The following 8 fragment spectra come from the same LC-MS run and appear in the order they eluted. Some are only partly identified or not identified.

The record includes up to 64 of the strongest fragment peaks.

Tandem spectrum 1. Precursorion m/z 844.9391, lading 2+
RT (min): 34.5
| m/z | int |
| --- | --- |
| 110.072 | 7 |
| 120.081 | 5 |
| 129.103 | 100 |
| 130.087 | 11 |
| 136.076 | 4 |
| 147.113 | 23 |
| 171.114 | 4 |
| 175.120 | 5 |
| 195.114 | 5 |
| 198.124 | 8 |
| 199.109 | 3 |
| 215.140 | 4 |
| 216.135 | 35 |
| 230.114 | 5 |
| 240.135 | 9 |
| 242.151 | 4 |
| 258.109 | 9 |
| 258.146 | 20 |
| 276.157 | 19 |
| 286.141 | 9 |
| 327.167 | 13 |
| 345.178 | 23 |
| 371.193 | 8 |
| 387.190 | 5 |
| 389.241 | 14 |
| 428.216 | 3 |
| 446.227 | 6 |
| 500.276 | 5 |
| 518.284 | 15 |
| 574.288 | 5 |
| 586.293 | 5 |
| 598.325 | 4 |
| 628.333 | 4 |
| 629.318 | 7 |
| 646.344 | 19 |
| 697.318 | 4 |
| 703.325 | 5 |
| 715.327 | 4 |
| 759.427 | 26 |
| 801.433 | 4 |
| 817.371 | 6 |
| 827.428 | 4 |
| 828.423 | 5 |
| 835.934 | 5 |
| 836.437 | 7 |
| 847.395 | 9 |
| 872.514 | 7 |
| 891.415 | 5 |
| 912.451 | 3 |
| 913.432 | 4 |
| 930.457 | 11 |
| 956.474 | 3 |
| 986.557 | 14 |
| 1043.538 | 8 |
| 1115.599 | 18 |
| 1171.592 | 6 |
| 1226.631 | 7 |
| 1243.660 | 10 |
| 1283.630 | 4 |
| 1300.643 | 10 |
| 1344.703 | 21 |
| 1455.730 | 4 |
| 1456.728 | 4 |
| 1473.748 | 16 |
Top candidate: SKETQENILQEIEK
Assignment confidence: very high
Precursor mass error: +0.5 ppm
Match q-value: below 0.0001
Fragment ions:
  129.10 y1-H2O
  130.09 y1-NH3
  147.11 y1
  198.12 b2-H2O
  199.11 b2-NH3
  216.14 b2
  230.11 int. TQ
  242.15 int. LQ
  258.11 int. QE
  258.15 y2-H2O
  276.16 y2
  327.17 b3-H2O
  345.18 b3
  371.19 int. LQE
  389.24 y3
  428.22 b4-H2O
  446.23 b4
  500.28 y4-H2O
  518.28 y4
  574.29 b5
  628.33 y5-H2O
  629.32 y5-NH3
  646.34 y5
  703.33 b6
  759.43 y6
  801.43 y13(2+)
  817.37 b7
  835.93 p-H2O(2+)
  836.44 p-H2O(2+)+i
  872.51 y7
  912.45 b8-H2O
  913.43 b8-NH3
  930.46 b8
  986.56 y8
  1043.54 b9
  1115.60 y9
  1171.59 b10
  1226.63 y10-NH3
  1243.66 y10
  1300.64 b11
  1344.70 y11
  1455.73 y12-H2O
  1456.73 y12-NH3
  1473.75 y12

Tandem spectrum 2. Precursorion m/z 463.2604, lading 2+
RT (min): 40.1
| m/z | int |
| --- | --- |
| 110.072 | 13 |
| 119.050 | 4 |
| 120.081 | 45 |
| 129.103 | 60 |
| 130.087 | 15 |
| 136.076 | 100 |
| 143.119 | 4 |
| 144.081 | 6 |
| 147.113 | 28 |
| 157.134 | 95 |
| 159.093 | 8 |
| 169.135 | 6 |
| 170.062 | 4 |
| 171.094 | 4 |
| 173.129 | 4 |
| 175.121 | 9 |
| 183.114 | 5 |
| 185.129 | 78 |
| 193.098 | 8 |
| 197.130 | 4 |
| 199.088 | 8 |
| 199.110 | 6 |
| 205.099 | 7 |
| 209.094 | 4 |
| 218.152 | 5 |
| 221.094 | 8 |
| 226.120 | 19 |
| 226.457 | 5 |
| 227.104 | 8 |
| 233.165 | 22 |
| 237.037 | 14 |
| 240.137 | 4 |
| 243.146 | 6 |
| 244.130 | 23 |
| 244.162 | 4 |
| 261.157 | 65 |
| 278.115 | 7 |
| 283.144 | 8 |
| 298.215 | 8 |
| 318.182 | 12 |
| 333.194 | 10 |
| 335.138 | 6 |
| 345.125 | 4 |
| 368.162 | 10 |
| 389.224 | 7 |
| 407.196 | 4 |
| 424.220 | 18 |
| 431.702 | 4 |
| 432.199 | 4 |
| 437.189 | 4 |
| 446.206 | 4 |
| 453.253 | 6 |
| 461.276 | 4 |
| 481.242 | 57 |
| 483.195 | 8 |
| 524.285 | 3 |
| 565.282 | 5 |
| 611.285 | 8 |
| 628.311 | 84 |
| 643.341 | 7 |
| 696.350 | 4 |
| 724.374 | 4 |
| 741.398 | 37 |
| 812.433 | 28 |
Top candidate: LAIFGYNK
Assignment confidence: very high
Precursor mass error: -0.7 ppm
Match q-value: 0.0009
Fragment ions:
  120.08 Imm-F
  129.10 y1-H2O
  130.09 y1-NH3
  136.08 Imm-Y
  147.11 y1
  157.13 a2
  185.13 b2
  193.10 int. GY-CO
  205.10 int. FG
  221.09 int. GY
  243.15 y2-H2O
  244.13 y2-NH3
  261.16 y2
  278.12 int. YN
  298.22 b3
  318.18 int. IFG
  335.14 int. GYN
  368.16 int. FGY
  407.20 y3-NH3
  424.22 y3
  481.24 y4
  611.29 y5-NH3
  628.31 y5
  724.37 y6-NH3
  741.40 y6
  812.43 y7

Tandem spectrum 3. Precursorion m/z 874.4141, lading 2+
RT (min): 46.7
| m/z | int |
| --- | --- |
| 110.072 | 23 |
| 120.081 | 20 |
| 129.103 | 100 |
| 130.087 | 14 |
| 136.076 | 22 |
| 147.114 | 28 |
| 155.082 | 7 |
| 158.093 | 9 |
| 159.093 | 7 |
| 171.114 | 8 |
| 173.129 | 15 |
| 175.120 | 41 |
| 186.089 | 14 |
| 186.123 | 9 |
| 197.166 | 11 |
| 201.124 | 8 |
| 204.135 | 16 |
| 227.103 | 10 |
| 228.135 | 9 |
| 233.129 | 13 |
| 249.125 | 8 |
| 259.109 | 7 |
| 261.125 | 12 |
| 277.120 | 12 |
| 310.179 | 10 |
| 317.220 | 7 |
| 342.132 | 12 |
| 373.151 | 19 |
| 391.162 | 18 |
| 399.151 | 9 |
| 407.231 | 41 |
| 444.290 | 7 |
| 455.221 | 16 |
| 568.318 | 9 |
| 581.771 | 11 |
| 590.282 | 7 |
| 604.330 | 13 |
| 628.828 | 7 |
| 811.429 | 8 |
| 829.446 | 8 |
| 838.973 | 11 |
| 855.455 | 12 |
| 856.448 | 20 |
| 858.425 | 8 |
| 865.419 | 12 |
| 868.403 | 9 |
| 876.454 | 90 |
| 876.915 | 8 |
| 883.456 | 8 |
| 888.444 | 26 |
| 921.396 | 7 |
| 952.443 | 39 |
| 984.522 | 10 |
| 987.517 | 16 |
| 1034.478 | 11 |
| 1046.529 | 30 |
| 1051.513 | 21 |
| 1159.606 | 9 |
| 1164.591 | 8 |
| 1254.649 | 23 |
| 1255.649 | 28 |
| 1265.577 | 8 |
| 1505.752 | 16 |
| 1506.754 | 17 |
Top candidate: NAGPEDLVSTEAM(ox)LER
Assignment confidence: high
Precursor mass error: +2.4 ppm
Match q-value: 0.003
Fragment ions:
  158.09 a2
  175.12 y1
  186.09 b2
  865.42 y7
  888.44 y8-CH4SO
  952.44 y8
  987.52 y9-CH4SO
  1034.48 y9-NH3
  1051.51 y9
  1164.59 y10
Likely interfering peptide: KISATSIYFESLPYK (2+), giving y1 147.11, y2 310.18, y3 407.23, y7 883.46, y8 1046.53, y9 1159.61, y13 1505.75

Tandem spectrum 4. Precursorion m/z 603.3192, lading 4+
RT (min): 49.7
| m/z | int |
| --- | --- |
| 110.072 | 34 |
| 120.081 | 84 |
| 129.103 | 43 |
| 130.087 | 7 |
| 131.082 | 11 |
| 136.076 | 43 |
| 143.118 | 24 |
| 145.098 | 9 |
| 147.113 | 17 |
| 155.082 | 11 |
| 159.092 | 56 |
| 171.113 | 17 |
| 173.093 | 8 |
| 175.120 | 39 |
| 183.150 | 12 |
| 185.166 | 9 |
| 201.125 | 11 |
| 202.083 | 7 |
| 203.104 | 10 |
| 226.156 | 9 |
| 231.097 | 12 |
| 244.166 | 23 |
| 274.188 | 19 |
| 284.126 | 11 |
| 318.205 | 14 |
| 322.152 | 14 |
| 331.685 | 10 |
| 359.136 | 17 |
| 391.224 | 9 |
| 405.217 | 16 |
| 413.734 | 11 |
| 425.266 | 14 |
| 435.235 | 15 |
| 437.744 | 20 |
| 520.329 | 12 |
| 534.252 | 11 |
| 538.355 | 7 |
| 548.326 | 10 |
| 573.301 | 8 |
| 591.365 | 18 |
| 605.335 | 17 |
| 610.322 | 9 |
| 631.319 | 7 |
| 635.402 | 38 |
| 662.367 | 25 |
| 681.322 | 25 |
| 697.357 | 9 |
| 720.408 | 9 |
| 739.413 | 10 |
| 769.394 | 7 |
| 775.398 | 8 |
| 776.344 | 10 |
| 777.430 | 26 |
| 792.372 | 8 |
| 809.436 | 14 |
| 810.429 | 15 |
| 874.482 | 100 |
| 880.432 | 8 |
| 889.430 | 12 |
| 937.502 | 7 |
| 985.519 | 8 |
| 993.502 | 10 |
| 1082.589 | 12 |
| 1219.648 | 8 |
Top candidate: VATETASALAYLHSSAAMPIIHR
Assignment confidence: high
Precursor mass error: +0.1 ppm
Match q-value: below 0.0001
Fragment ions:
  110.07 Imm-H
  136.08 Imm-Y
  143.12 a2
  171.11 b2
  175.12 y1
  244.17 a3
  318.21 y5(2+)
  425.27 y3
  538.36 y4
  573.30 b6
  610.32 y11(2+)
  635.40 y5
  775.40 y14-NH3(2+)
  993.50 b20(2+)
  1082.59 y10
  1219.65 y11

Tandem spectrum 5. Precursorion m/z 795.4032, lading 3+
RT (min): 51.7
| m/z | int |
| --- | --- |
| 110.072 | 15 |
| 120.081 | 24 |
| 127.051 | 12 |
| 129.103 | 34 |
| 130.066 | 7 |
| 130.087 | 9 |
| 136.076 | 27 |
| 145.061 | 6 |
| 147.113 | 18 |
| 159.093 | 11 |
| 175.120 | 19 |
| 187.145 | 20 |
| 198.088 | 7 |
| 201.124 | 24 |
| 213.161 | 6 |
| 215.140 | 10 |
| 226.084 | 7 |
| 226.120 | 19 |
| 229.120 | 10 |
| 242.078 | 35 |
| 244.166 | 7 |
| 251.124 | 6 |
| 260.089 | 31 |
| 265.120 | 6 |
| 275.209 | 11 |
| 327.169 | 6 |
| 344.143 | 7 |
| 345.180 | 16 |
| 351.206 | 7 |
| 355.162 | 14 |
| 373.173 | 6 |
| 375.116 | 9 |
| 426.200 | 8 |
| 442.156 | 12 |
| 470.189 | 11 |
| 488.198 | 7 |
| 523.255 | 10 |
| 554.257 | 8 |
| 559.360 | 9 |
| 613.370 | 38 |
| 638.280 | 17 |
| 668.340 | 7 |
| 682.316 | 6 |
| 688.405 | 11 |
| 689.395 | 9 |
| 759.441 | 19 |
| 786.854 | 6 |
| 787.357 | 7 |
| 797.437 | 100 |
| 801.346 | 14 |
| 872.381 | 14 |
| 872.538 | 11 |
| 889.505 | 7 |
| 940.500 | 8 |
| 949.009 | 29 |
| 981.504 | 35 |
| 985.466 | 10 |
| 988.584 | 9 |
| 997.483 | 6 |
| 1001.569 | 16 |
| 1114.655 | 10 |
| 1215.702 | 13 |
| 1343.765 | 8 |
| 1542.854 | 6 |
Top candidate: GSDIDPQEAQQTLELAEANVKK
Assignment confidence: very high
Precursor mass error: +0.4 ppm
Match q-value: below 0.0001
Fragment ions:
  127.05 b2-H2O
  129.10 y1-H2O
  130.09 y1-NH3
  145.06 b2
  147.11 y1
  242.08 b3-H2O
  260.09 b3
  275.21 y2
  345.18 a4
  355.16 b4-H2O
  373.17 b4
  426.20 int. PQEA
  470.19 b5-H2O
  488.20 b5
  554.26 int. PQEAQ
  559.36 y5
  682.32 int. PQEAQQ
  688.41 y6
  759.44 y7
  940.50 y17-NH3(2+)
  949.01 y17(2+)
  1001.57 y9
  1114.66 y10
  1215.70 y11
  1343.77 y12
  1542.85 y14

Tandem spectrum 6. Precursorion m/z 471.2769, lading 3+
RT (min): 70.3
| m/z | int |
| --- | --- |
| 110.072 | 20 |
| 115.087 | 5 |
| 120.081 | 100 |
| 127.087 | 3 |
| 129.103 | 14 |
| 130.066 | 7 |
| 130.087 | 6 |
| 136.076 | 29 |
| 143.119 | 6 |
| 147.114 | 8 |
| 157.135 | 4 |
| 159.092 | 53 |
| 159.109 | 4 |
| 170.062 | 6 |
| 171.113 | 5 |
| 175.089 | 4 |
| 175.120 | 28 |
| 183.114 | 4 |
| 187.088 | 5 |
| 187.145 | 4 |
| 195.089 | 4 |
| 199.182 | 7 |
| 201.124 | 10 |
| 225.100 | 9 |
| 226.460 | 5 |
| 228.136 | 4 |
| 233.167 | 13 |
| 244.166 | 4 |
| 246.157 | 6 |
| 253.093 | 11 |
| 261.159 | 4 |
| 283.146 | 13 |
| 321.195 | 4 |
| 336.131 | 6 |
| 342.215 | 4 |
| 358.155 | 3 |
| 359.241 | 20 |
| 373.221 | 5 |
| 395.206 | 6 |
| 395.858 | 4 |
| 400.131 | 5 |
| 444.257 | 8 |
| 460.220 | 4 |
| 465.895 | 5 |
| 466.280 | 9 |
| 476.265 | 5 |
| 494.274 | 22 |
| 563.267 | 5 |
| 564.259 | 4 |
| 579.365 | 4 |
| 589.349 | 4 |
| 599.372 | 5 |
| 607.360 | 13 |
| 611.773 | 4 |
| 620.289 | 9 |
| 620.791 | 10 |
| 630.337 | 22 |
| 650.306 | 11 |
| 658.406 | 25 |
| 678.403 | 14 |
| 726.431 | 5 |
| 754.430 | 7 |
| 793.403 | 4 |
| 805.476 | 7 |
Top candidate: HSIGVLFWLLAR
Assignment confidence: low
Could also be: HSIGVLFWILAR [low]
Fragment ions (top candidate):
  110.07 Imm-H
  120.08 Imm-F
  143.12 int. IG-CO
  159.09 Imm-W
  171.11 int. IG
  175.12 y1
  183.11 int. SI-H2O
  201.12 int. SI
  225.10 b2
  233.17 int. LF-CO
  246.16 y2
  261.16 int. LF
  321.20 y5-NH3(2+)
  342.22 y3-NH3
  359.24 y3
  395.21 b4
  466.28 a5
  476.27 b5-H2O
  494.27 b5
  579.37 a6
  589.35 b6-H2O
  607.36 b6
  658.41 y5
  726.43 a7
  754.43 b7
  805.48 y6

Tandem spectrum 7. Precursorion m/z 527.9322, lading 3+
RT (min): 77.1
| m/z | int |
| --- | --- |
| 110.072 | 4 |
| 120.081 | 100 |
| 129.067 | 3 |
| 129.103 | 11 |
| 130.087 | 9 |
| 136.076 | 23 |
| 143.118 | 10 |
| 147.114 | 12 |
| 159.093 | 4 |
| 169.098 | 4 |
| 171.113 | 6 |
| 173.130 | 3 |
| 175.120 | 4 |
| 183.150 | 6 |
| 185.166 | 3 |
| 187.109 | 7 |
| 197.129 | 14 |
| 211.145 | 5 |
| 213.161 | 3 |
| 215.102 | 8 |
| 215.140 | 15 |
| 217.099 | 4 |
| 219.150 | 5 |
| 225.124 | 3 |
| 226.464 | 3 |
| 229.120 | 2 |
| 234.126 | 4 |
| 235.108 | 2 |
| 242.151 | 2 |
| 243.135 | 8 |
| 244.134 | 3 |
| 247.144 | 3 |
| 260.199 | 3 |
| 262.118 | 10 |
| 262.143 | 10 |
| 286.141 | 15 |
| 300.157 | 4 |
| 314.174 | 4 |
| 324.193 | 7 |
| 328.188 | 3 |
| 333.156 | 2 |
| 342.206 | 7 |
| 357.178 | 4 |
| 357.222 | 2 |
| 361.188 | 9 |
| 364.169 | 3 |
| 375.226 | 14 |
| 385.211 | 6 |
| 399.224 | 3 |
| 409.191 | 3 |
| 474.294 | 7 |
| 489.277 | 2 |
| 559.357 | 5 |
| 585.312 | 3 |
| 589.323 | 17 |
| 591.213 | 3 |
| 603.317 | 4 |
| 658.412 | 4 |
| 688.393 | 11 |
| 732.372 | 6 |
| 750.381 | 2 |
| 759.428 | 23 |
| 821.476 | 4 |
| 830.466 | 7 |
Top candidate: DM(ox)EGAAVAYVADLLK
Assignment confidence: high
Precursor mass error: -0.5 ppm
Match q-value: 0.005
Fragment ions:
  129.10 y1-H2O
  130.09 y1-NH3
  136.08 Imm-Y
  147.11 y1
  260.20 y2
  559.36 y5
  591.21 b6
  658.41 y6
  821.48 y7

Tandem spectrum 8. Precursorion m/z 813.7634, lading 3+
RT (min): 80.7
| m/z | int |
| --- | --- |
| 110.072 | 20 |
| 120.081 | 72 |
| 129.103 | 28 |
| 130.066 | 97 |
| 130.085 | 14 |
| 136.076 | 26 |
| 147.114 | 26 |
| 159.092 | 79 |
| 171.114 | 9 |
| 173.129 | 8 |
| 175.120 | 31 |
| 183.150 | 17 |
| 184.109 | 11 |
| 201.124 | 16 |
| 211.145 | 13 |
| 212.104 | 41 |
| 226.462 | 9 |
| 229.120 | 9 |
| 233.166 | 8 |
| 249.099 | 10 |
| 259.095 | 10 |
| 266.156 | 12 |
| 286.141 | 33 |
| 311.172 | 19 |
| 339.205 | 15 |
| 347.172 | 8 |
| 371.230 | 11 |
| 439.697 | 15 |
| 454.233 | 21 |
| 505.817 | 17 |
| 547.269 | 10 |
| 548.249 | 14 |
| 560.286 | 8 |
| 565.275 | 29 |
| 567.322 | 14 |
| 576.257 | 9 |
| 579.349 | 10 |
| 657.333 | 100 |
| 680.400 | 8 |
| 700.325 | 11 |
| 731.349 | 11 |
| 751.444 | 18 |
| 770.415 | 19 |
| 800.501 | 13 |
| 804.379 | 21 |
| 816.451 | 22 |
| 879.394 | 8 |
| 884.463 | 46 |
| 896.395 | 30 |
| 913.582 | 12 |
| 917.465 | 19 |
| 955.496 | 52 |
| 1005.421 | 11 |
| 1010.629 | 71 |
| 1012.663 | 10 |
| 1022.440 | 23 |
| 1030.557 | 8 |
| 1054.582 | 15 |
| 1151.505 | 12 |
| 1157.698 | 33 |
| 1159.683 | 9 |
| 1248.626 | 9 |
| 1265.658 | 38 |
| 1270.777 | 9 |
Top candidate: QHVEAPSM(ox)WSIFPLQDLLALK
Assignment confidence: high
Precursor mass error: +0.6 ppm
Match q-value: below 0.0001
Fragment ions:
  110.07 Imm-H
  120.08 Imm-F
  129.10 y1-H2O
  130.09 y1-NH3
  147.11 y1
  159.09 Imm-W
  249.10 b2-NH3
  339.21 int. PLQ
  439.70 b8-H2O(2+)
  454.23 int. PLQD
  505.82 y9(2+)
  547.27 b5-H2O
  548.25 b5-NH3
  565.28 b5
  576.26 b10-H2O(2+)
  579.35 y10(2+)
  680.40 int. PLQDLL
  731.35 b7-H2O
  800.50 y7
  896.40 b8
  913.58 y8
  1010.63 y9
  1151.51 b10-H2O
  1157.70 y10
  1270.78 y11
Likely interfering peptide: LGDIEEFILM(ox)PNVANLPNVGDR (3+), giving b2 171.11, y1 175.12, b3 286.14, y6 657.33, y7 770.42, b7 804.38, y8 884.46, b8 917.47, y9 955.50, y12 1265.66

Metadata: Protease: trypsin. The fragments were produced by HCD.